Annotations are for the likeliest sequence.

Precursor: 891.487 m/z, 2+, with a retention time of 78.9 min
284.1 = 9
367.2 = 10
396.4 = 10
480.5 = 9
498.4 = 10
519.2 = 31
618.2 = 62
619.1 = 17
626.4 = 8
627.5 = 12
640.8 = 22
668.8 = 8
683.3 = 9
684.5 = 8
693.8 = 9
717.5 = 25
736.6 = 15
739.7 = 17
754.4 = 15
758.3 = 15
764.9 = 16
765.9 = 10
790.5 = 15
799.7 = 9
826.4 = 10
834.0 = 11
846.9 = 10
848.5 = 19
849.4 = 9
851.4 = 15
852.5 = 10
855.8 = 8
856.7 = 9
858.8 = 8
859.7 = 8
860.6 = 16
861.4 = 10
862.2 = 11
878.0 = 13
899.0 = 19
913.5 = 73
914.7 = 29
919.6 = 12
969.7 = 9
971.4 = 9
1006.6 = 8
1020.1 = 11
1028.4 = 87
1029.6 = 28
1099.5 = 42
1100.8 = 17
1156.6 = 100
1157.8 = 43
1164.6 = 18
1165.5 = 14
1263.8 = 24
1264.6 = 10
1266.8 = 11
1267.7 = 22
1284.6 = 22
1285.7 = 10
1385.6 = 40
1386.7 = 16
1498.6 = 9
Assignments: y12 = 1156.6, y10 = 1028.4, y9 = 913.5, y6 = 618.2, y11 = 1099.5, y14 = 1385.6, y5 = 519.2, y10 iso1 = 1029.6, y7 = 717.5, b13 = 1263.8, y13 = 1284.6, b12 = 1164.6, y6 iso1 = 619.1, y14 iso1 = 1386.7, b8 = 754.4, b9-H2O = 851.4, b12 iso1 = 1165.5, b9-H2O iso1 = 852.5, b5 = 498.4, b13 iso1 = 1264.6, y13 iso1 = 1285.7, b3 = 284.1, b7 = 683.3, b6 = 626.4
Interpretation: IAVITQGADPVVVAEDGK
Est. probability: 99%
Modifications: none; Monoisotopic mass: 1780.9571 Da; Bond coverage: 10 of 17; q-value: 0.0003; Neutral mass: 1780.959 Da; Order taken from the database: I1-V3, P10-V11, A14-K18

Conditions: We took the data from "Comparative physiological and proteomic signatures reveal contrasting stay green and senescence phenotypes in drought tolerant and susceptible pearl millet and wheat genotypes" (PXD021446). The study covers Triticum aestivum and [Pennisetum] glaucum subsp. monodii. Experimental condition: extract: total protein, SDS-PAGE pre-fractionated, in-gel tryptic digest. Peptides were generated by digestion with trypsin. MS2 spectra: CID, acquired on LTQ Orbitrap Elite. Expect fragment mass errors of up to 0.5 m/z.